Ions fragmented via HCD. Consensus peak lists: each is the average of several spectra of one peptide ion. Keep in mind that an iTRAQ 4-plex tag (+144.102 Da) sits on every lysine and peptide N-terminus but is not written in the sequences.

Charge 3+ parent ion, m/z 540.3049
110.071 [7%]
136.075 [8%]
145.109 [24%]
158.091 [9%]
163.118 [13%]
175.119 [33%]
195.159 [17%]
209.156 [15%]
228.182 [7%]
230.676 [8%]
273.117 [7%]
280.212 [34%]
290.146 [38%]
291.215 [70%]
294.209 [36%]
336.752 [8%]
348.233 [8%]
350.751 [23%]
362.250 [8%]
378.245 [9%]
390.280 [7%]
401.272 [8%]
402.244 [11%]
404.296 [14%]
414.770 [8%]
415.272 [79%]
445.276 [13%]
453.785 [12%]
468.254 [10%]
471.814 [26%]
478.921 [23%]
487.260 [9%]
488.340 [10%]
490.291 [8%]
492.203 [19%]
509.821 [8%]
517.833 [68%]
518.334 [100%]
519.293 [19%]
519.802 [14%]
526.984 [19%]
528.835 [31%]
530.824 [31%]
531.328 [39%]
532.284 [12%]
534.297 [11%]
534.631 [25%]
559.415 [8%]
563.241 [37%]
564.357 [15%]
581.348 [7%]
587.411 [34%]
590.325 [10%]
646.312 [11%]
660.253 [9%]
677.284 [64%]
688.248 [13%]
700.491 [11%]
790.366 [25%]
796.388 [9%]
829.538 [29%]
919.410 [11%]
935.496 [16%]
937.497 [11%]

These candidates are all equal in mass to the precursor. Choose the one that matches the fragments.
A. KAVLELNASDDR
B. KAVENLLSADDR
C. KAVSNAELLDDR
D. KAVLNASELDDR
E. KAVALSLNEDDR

Option A, KAVLELNASDDR. Matching b and y ions: 18 for A, 8 for B, 6 for C, 9 for D and 6 for E.

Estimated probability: 99%
Peak assignments: [(175.119, "y1"), (290.146, "y2"), (492.203, "y4"), (563.241, "y5"), (677.284, "y6"), (790.366, "y7"), (919.410, "y8"), (209.156, "b1²⁺"), (488.340, "b2"), (587.411, "b3"), (294.209, "b3²⁺"), (700.491, "b4"), (350.751, "b4²⁺"), (829.538, "b5"), (415.272, "b5²⁺"), (471.814, "b6²⁺"), (528.835, "b7²⁺"), (564.357, "b8²⁺"), (158.091, "y1-NH3"), (273.117, "y2-NH3"), (660.253, "y6-NH3"), (559.415, "a3"), (534.297, "prec-H2O³⁺"), (534.631, "prec-NH3³⁺"), (145.109, "whole tag")]